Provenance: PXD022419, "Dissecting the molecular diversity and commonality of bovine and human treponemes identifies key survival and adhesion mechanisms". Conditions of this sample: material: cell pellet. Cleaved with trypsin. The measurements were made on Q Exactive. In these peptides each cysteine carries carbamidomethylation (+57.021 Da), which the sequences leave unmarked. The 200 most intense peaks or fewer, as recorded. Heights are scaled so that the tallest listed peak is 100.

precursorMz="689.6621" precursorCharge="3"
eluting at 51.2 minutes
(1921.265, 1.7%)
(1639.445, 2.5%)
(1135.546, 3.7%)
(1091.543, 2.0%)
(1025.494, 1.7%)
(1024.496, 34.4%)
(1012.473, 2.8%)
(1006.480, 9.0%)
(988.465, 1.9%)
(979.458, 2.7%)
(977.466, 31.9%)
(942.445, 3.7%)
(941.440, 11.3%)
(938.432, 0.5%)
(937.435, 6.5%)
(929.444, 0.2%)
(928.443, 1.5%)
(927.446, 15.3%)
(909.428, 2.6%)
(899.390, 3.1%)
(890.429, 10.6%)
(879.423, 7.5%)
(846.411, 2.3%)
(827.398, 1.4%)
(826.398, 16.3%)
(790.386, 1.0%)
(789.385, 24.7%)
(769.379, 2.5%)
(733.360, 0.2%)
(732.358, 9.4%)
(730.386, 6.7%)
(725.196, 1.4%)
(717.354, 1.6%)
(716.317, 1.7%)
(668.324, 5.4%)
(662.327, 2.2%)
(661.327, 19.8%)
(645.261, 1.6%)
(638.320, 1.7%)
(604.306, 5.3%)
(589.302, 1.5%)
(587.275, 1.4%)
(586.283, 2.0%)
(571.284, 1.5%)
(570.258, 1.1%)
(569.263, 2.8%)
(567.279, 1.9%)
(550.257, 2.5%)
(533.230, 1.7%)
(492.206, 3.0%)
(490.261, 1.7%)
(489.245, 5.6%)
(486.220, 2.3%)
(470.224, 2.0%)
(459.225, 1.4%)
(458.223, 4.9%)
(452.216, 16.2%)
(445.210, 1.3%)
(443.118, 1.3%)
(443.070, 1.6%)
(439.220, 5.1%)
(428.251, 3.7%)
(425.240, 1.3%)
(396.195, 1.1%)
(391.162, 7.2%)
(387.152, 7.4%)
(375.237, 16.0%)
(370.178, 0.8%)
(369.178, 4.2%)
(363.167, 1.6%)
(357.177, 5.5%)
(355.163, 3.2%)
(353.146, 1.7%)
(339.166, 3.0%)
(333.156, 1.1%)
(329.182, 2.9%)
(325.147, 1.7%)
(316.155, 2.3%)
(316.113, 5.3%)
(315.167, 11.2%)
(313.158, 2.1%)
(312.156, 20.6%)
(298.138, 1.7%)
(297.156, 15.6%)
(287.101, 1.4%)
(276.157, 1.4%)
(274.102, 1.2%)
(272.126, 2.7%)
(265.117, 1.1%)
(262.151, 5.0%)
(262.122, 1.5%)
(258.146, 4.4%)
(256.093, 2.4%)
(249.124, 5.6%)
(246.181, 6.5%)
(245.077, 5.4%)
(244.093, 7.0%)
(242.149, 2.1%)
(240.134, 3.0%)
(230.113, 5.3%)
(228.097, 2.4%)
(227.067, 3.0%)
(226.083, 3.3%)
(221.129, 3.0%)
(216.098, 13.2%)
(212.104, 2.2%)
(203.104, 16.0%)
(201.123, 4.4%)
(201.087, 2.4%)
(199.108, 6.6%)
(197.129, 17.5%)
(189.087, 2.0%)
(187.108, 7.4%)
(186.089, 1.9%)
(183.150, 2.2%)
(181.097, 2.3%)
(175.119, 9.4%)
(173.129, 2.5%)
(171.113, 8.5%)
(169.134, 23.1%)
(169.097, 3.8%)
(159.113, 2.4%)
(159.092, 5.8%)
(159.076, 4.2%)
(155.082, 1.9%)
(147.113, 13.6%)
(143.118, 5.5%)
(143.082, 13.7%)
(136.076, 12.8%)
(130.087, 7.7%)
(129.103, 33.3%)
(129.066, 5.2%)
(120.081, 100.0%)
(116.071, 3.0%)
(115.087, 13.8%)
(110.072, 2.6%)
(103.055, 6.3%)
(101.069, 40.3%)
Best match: AAEDVTFNEISTGAGNDISR
P(correct): 99%
PTMs: none
Elemental formula: C85H135N25O35
Theoretical neutral mass: 2065.9552 Da
Backbone bonds with an ion: 15 of 19
From protein: ATP-dependent zinc metalloprotease FtsH (ftsH, A0A0B7GPU4)
Residues: 527-546
Neutral mass: 2065.964 Da
Order taken from the database: F7-I10
Matched peaks: y1 175.119; y2 262.151; y3 375.237; y4 490.261; y5 604.306; y6 661.327; y7 732.358; y8 789.385; y9 890.429; y10 977.466; b2 143.082; b3 272.126; b4 387.152; b5 486.220; b6 587.275; b6-H2O 569.263; a2 115.087; a5 458.223; int GAG 186.089; int TGA-H2O 212.104; int TGA 230.113; int GND 287.101; int AED 316.113; int NEI-H2O 339.166; int NEI 357.177; int TFN 363.167; int FNE 391.162; int TFNE 492.206; imm(F) 120.081; a5 isotope 459.225; y6 isotope 662.327; y7 isotope 733.360; y8 isotope 790.386
Probably co-isolated: VSQLPVDGTFPTGTTQYEK, 3+, precursor 690.02. Ions: y1 147.113; b2 187.108; y2 276.157; b3 315.167; b4 428.251; y3 439.220; y4 567.279; y5 668.324; y6 769.379; y7 826.398; y8 927.446; y9 1024.496